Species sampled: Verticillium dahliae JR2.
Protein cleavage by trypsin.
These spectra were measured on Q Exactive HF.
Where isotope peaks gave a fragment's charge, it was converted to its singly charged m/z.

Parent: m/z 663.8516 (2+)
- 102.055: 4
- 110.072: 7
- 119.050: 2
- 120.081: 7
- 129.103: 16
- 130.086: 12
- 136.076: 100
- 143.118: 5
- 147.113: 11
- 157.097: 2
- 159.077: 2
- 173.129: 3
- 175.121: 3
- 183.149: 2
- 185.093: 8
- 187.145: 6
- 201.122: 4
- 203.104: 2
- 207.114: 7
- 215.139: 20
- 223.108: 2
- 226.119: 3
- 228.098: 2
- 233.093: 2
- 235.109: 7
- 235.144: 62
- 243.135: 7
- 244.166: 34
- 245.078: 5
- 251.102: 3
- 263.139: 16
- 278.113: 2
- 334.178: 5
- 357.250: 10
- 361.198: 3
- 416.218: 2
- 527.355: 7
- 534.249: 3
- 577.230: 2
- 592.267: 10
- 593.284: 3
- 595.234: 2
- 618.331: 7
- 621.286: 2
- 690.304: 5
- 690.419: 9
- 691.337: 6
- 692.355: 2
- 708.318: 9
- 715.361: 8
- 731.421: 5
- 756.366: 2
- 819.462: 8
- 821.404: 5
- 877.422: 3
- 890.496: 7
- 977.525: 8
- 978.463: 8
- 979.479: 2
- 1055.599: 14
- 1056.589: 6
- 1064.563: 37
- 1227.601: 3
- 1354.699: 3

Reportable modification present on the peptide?
None.

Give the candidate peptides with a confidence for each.
VYSSAEYGLLPK 99%

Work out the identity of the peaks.
y1 = 147.113 | y2 = 244.166 | y3 = 357.250 | y5 = 527.355 | y6 = 690.419 | y7 = 819.462 | y8 = 890.496 | y9 = 977.525 | y10 = 1064.563 | b2 = 263.139 | y1-H2O = 129.103 | y1-NH3 = 130.086 | a2 = 235.144 | int SA = 159.077 | int YS-CO = 223.108 | int YS-H2O = 233.093 | int YS = 251.102 | int YGL = 334.178 | Imm-E = 102.055 | Imm-Y = 136.076

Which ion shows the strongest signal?
Assignment for m/z 136.076: Imm-Y, i.e. the immonium ion of tyrosine.

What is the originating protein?
Uncharacterized protein (VDGE_09387, A0A366NU05), residues 173 to 184; it is shared, with other genes numbering 1.